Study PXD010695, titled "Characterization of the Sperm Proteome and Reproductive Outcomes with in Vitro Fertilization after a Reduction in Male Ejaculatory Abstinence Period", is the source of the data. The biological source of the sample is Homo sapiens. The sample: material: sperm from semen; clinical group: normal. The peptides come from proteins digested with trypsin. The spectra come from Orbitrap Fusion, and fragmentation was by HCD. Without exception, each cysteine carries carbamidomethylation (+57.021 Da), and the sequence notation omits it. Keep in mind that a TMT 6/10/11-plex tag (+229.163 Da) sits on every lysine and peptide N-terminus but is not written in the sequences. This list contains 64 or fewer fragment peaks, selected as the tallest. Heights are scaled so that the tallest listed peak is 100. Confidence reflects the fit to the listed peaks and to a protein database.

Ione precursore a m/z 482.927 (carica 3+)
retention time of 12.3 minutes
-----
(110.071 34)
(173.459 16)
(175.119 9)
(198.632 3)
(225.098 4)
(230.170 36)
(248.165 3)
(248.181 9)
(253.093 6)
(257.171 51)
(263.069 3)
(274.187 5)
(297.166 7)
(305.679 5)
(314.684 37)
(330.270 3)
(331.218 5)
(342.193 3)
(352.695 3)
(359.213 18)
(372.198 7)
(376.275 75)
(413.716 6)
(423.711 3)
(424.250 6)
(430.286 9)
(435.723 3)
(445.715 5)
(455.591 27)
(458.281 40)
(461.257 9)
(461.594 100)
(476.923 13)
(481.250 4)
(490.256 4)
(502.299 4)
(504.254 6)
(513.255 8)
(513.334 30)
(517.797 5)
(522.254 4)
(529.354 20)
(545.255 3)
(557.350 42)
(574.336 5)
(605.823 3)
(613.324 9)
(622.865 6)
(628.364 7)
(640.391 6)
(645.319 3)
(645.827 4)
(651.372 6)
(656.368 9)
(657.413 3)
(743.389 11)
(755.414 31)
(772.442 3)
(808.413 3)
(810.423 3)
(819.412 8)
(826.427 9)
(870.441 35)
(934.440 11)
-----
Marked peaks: 461.594 = p-CH4SO+++, 376.275 = y1+, 257.171 = y2++, 557.350 = b3+, 458.281 = b2+, 314.684 = y3++, 230.170 = intact tag, 870.441 = b6-CH4SO+, 110.071 = imm(H), 755.414 = b5-CH4SO+, 513.334 = y2+, 529.354 = a3+, 359.213 = b1+, 476.923 = p-H2O+++, 743.389 = y4+, 934.440 = b6+, 430.286 = a2+, 826.427 = y5-CH4SO+, 819.412 = b5+, 372.198 = y4++, 628.364 = y3+, 253.093 = DH internal, 413.716 = y5-CH4SO++, 640.391 = b4-CH4SO+, 331.218 = a1+, 305.679 = y3-H2O++, 445.715 = y5++, 225.098 = DH-CO internal, 263.069 = M(ox)D internal
Top candidate: EVVM(ox)DDHK, firm, 99%
Theoretical neutral mass: 1445.7590 Da
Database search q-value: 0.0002
Protein: Sodium/potassium-transporting ATPase subunit alpha-4 (ATP1A4, Q13733)
Stretches of unproven order: none